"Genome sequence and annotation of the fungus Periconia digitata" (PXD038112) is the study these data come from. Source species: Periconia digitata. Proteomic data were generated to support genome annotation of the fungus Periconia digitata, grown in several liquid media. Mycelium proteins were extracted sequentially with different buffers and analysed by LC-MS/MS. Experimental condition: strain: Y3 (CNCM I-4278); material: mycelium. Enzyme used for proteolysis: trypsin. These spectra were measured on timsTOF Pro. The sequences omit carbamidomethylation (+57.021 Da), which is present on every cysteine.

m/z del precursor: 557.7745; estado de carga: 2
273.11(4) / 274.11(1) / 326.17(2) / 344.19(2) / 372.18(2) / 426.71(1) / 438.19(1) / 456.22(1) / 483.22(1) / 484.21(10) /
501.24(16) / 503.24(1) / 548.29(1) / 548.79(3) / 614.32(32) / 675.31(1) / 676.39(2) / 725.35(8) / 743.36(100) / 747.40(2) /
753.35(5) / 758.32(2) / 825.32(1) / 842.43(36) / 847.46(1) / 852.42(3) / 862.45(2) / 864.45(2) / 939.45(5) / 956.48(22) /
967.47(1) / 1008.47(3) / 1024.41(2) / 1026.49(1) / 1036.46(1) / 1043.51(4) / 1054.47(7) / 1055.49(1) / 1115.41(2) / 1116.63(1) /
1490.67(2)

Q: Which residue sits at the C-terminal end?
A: Arginine, symbol R.

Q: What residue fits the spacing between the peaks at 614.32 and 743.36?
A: The gap is 129.04, which matches glutamate (E), residue mass 129.04.

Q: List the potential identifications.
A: ASNVEIYYR
Match confidence: firm

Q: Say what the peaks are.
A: a(4) = 344.19 | b(4) = 372.18 | b(5)-H2O = 483.22 | y(3) = 501.24 | y(4) = 614.32 | y(5)-H2O = 725.35 | y(5) = 743.36 | y(6) = 842.43 | y(7)-NH3 = 939.45 | y(7) = 956.48 | y(8)-NH3 = 1026.49 | y(8) = 1043.51

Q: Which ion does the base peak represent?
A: The ion at m/z 743.36 is y(5), corresponding to the last 5 residues (EIYYR), charge 1+.

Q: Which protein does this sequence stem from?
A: Clathrin heavy chain (PDIGIT_LOCUS14676, A0A9W4XRF2), residues 1408 to 1416.

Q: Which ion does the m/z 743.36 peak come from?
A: m/z 743.36 is due to y(5), that is, the last 5 residues (EIYYR), charge 1+.

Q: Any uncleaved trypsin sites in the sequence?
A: Missed cleavages: none.